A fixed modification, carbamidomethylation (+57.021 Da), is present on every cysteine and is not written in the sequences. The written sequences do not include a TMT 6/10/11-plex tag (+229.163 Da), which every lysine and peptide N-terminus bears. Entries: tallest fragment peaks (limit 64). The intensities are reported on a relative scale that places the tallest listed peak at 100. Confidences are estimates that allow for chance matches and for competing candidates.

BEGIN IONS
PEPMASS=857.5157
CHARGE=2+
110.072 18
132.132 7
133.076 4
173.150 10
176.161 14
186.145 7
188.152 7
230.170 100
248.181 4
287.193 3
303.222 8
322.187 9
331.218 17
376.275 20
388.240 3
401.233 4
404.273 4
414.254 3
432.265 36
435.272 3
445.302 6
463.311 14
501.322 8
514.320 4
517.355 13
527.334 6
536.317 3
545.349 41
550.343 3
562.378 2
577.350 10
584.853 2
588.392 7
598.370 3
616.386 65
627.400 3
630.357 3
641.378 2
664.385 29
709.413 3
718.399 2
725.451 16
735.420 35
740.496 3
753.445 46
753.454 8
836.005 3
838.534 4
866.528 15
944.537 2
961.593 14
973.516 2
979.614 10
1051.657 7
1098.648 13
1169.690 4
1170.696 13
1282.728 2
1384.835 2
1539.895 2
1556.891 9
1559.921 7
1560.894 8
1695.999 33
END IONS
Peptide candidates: {"TTLAHIIASNSK": 0.99}
Modified residues: only the fixed ones; Molecular formula: C70[13C]8H134N18[15N]2O22; Error: -1.3 ppm; Explained intensity: 74%; Bonds covered: 11 of 11; Order not shown by the fragments: none
Peak identities: {"110.072": "imm(H)", "230.170": "cleaved tag", "303.222": "a1", "322.187": "int(LAH)", "331.218": "b1", "376.275": "y1", "404.273": "a2", "414.254": "b2-H2O", "432.265": "b2", "435.272": "int(LAHI)", "445.302": "y2-H2O", "463.311": "y2", "517.355": "a3", "527.334": "b3-H2O", "545.349": "b3", "577.350": "y3", "588.392": "a4", "598.370": "b4-H2O", "616.386": "b4", "664.385": "y4", "718.399": "y5-NH3", "725.451": "a5", "735.420": "y5", "753.445": "b5", "838.534": "a6", "866.528": "b6", "961.593": "y7", "979.614": "b7", "1098.648": "y8", "1169.690": "y9"}

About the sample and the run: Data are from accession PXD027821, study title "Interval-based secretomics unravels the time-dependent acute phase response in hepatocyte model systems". Species: Homo sapiens. The digestion used trypsin. MS instrument: Q Exactive.